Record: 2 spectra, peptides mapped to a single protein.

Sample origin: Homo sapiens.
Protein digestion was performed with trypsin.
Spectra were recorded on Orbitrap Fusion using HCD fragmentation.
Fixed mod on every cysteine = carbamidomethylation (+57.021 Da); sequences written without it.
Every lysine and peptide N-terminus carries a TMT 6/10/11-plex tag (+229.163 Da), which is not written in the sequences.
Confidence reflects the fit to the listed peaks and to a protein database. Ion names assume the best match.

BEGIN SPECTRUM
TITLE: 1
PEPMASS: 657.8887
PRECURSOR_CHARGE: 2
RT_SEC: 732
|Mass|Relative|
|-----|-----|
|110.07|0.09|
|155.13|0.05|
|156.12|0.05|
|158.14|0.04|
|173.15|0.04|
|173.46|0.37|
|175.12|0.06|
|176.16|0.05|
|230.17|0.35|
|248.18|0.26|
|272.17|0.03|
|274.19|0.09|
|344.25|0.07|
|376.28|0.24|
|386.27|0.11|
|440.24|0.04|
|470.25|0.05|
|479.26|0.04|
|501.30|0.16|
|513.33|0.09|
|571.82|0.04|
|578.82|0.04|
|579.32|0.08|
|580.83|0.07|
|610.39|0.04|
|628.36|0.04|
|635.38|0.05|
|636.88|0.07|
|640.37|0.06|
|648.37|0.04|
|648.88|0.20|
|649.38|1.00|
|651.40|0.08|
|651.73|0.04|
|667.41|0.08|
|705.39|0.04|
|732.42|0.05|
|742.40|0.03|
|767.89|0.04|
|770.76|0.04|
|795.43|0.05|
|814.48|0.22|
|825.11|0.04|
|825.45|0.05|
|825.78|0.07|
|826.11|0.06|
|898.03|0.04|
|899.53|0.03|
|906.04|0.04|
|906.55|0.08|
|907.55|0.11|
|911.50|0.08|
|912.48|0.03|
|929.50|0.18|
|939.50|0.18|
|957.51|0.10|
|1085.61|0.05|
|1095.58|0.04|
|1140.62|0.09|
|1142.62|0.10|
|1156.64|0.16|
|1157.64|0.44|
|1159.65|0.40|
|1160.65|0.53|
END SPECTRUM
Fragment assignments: 110.07 is imm(H); 230.17 is whole tag; 376.28 is y1; 386.27 is b1; 470.25 is b6++; 501.30 is b2; 513.33 is y2; 610.39 is y3; 648.37 is b3; 648.88 is prec-H2O++; 649.38 is prec-NH3++; 667.41 is y4; 705.39 is b4; 814.48 is y5; 911.50 is y6-H2O; 912.48 is y6-NH3; 929.50 is y6; 939.50 is b6
Rank 1: RDFGPHK
P(correct): 99%
Likely also present: GFQVAPEHHNDHK, 3+, precursor 658.68. Ions: 628.36 is y3; 732.42 is b5; 742.40 is y4; 1095.58 is b8

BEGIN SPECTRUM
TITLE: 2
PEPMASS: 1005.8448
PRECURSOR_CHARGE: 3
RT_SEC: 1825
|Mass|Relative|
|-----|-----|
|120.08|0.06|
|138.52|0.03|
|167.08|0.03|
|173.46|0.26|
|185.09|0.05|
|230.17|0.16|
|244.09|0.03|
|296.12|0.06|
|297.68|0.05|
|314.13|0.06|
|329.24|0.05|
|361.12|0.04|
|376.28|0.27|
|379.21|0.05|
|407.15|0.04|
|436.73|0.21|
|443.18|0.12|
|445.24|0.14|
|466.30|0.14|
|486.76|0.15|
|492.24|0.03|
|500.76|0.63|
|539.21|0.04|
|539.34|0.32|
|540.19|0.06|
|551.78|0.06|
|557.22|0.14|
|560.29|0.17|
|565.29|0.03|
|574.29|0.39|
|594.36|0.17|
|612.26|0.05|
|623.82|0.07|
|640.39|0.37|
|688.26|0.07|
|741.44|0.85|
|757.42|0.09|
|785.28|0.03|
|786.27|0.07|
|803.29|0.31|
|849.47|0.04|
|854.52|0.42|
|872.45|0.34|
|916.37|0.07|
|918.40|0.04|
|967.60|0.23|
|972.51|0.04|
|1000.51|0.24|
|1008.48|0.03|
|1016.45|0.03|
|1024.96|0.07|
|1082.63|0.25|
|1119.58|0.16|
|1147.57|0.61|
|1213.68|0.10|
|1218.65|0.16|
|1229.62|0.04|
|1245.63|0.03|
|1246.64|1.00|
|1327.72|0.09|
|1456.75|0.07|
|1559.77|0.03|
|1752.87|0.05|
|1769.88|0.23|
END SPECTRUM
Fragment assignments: 120.08 is imm(F); 167.08 is internal-PS-H2O; 185.09 is internal-PS; 230.17 is whole tag; 244.09 is internal-DQ; 296.12 is internal-PSE-H2O; 297.68 is b3++; 314.13 is internal-PSE; 329.24 is b1; 361.12 is internal-NMD; 376.28 is y1; 379.21 is b4++; 407.15 is internal-QYD; 436.73 is b5++; 443.18 is internal-PSEE; 466.30 is b2; 492.24 is b6-NH3++; 500.76 is b6++; 539.34 is y2; 557.22 is internal-PSEEN; 565.29 is b7-H2O++; 574.29 is b7++; 594.36 is b3; 623.82 is b8++; 640.39 is y3; 688.26 is internal-PSEENM; 741.44 is y4; 757.42 is b4; 854.52 is y5; 872.45 is b5; 967.60 is y6; 972.51 is a6; 1000.51 is b6; 1016.45 is b15-NH3++; 1024.96 is b15++; 1082.63 is y7; 1119.58 is a7; 1147.57 is b7; 1213.68 is y8; 1218.65 is a8; 1229.62 is b8-NH3; 1246.64 is b8; 1327.72 is y9; 1456.75 is y10; 1559.77 is b11; 1752.87 is y13-NH3; 1769.88 is y13
Rank 1: VHQYDQFVPSEENMDLLTTYK
P(correct): 99%

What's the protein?
Stabilizer of axonemal microtubules 1 (SAXO1, Q8IYX7).

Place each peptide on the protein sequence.
RDFGPHK (74-80), VHQYDQFVPSEENMDLLTTYK (86-106).

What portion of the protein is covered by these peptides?
28 of 474 residues covered (6%).